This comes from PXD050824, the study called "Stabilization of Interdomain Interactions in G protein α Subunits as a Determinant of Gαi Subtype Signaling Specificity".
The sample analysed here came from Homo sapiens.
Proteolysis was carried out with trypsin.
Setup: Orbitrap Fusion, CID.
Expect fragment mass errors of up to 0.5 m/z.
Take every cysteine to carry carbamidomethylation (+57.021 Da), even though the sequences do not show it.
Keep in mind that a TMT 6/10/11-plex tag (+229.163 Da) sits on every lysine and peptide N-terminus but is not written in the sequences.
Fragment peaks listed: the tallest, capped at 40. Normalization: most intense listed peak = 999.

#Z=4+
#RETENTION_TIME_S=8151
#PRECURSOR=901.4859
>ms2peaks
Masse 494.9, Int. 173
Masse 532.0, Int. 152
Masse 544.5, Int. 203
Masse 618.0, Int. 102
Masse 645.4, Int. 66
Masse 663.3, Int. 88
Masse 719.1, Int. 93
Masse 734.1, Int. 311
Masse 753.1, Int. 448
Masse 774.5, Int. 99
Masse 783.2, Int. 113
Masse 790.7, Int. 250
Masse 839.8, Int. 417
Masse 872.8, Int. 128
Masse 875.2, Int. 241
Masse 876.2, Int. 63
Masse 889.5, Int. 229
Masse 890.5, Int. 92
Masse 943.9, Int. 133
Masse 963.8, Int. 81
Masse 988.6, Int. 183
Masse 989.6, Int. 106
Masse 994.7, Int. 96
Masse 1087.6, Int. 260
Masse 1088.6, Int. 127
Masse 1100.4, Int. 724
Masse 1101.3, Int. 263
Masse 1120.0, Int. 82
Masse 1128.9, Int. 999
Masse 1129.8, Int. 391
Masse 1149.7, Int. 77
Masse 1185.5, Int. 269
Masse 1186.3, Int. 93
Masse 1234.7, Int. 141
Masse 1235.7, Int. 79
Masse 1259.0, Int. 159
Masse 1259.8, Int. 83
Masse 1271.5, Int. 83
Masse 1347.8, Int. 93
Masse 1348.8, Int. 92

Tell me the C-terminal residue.
That is lysine (K).

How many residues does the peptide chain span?
Peptide length = 27 residues.

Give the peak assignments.
y5^2 at 532.0, y9^2 at 719.1, y10^2 +Q at 783.2, y12^2 +AI at 875.2, y14^3 +TH at 663.3, y16^2 +PD at 1100.4, y16^3 at 734.1, y17^2 +G at 1128.9, y17^3 at 753.1, y18^3 +I at 790.7, y19^2 +F at 1259.0, y20^3 +V at 872.8, b4 at 645.4, b5 +E at 774.5, b6 +D at 889.5, b7 +V at 988.6, b8 +V at 1087.6, b8^2 at 544.5, b10 +FI at 1347.8, b16^2 at 963.8, b22^2 at 1271.5, y7^2 or b9^2 at 618.0, y19^3 or y11^2 at 839.8, y13^2 or y22^3 at 943.9, b19^2 or y17-H2O^2 at 1120.0, y18^2 or b20^2 at 1185.5, b9 or y7 at 1234.7, b6 isotope at 890.5, b7 isotope at 989.6, b8 isotope at 1088.6

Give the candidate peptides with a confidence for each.
CLAAEDVVFIGPDTHAIQAMGDKIESK, near certain

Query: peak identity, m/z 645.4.
Identity of m/z 645.4: b4 - the first 4 residues (CLAA), charge 1+.

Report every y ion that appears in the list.
y5, y9, y10, y12, y14, y16, y17, y18, y19 and y20.

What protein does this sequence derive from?
Propionyl-CoA carboxylase alpha chain, mitochondrial (PCCA, P05165), residues 155 to 181.